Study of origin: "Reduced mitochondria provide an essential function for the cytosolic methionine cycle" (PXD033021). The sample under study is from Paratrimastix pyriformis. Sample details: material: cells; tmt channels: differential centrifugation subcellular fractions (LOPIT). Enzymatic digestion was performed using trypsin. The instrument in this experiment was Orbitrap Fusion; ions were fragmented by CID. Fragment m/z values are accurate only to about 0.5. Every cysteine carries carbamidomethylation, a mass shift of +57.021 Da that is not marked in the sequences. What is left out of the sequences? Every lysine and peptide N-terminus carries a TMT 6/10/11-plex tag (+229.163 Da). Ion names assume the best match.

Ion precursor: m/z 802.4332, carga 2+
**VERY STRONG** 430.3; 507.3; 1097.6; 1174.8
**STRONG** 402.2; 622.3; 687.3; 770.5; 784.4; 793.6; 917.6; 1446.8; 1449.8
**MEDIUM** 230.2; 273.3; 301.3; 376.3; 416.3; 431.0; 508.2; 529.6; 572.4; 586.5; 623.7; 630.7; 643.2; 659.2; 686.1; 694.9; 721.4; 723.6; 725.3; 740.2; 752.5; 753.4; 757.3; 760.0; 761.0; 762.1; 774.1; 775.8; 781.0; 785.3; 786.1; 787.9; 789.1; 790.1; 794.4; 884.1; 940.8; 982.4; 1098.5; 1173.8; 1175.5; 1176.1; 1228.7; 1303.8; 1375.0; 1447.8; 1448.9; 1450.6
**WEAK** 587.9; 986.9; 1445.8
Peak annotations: y1 +K (376.3); y2 +M (507.3); y3 +D (622.3); y4 +V (721.4); y6 +PV (917.6); y8 +PC (1174.8); y8^2 (587.9); y9 +E (1303.8); b1 +A (301.3); b2 +E (430.3); b4 +PC (687.3); b5 +P (784.4); b7 +VV (982.4); b8 +D (1097.6); b9 +M (1228.7); a1 (273.3); a2 (402.2); p-H2O^2 (793.6); y2 isotope (508.2); b8 isotope (1098.5)
Proposed peptides:
* AEPCPVVDMK: firm
Molecular formula: C64[13C]8H120N14[15N]2O20S2; Theoretical neutral mass: 1602.8515 Da; Precursor error: +0.2 ppm; Explained intensity: 64%; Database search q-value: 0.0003; Protein: SAC3/GANP family (PAPYR_1080, A0ABQ8UV67); Location: 786-795; Organism: Paratrimastix pyriformis; Observed mass: 1602.852 Da